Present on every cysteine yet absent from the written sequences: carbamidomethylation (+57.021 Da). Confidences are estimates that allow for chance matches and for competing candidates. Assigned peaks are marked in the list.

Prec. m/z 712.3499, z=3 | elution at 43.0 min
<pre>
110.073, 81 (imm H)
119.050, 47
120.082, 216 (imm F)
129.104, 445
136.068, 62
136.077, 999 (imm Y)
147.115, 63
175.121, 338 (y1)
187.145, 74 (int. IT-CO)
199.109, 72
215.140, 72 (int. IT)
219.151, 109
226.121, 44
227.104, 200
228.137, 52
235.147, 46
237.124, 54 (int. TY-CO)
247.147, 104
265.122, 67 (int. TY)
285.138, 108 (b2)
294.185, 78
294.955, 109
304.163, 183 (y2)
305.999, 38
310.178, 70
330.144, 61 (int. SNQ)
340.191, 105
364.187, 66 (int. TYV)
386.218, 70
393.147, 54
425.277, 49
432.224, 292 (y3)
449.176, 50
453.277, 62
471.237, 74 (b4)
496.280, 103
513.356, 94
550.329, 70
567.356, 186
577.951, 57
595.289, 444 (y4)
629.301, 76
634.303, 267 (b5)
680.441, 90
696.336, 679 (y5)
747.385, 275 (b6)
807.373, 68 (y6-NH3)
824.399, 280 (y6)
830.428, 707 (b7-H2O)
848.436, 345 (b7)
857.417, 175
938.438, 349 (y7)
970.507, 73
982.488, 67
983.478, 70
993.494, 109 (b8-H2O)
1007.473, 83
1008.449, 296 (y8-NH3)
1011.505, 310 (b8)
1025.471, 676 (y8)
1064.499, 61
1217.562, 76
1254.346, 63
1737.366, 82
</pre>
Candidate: HFSVYITYVSNQTYQER - 0.99
Chemical formula: C97H139N25O30
Theoretical neutral mass: 2134.0120 Da
Precursor mass error: +7.4 ppm
Source protein: Ephexin-1 (NGEF, Q8N5V2)
Position in protein: 359-375
Taxon: Homo sapiens
Measured neutral mass: 2134.028 Da

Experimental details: The sample derives from Homo sapiens. Fragmentation was carried out by HCD.